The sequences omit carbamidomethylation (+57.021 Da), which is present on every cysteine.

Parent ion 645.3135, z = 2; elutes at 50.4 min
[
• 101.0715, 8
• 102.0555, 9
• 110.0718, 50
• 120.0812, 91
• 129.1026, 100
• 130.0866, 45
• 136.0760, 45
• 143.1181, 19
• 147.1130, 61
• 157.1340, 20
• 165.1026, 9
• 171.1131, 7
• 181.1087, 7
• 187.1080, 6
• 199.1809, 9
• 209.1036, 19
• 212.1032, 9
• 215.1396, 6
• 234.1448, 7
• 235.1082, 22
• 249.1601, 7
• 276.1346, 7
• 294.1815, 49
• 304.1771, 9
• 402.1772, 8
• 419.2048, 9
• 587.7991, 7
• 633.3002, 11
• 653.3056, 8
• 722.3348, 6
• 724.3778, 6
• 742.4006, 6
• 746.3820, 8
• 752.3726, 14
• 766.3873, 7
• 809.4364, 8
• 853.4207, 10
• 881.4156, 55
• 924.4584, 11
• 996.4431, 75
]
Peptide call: DFRYAVEDFK (prob. 99%)
Mods: none
Chemical formula: C60H84N14O18
Backbone bonds with an ion: 7 of 9
Species: Mus musculus
Precursor neutral mass: 1288.612 Da
Order not shown by the fragments: F2-R3, Y4-A5
Ions assigned:
[
• 101.0715, 8 (?)
• 102.0555, 9 (imm. E)
• 110.0718, 50 (?)
• 120.0812, 91 (imm. F)
• 129.1026, 100 (y1-H2O)
• 130.0866, 45 (y1-NH3)
• 136.0760, 45 (imm. Y)
• 143.1181, 19 (internal-AV-CO)
• 147.1130, 61 (y1)
• 157.1340, 20 (?)
• 165.1026, 9 (?)
• 171.1131, 7 (internal-AV)
• 181.1087, 7 (?)
• 187.1080, 6 (?)
• 199.1809, 9 (?)
• 209.1036, 19 (?)
• 212.1032, 9 (?)
• 215.1396, 6 (?)
• 234.1448, 7 (?)
• 235.1082, 22 (a2)
• 249.1601, 7 (?)
• 276.1346, 7 (?)
• 294.1815, 49 (y2)
• 304.1771, 9 (internal-FR)
• 402.1772, 8 (b3-NH3)
• 419.2048, 9 (b3)
• 587.7991, 7 (y9++)
• 633.3002, 11 (?)
• 653.3056, 8 (b5)
• 722.3348, 6 (?)
• 724.3778, 6 (a6)
• 742.4006, 6 (?)
• 746.3820, 8 (?)
• 752.3726, 14 (b6)
• 766.3873, 7 (?)
• 809.4364, 8 (?)
• 853.4207, 10 (a7)
• 881.4156, 55 (b7)
• 924.4584, 11 (?)
• 996.4431, 75 (b8)
]

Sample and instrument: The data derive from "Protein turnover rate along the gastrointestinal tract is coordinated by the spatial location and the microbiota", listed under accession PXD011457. The sample comes from Mus musculus. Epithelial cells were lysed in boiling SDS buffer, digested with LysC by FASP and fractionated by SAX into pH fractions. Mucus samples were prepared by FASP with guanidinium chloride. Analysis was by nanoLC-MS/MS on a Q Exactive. Conditions of this sample: fraction: SAX fraction pH 3. Fragmentation: HCD.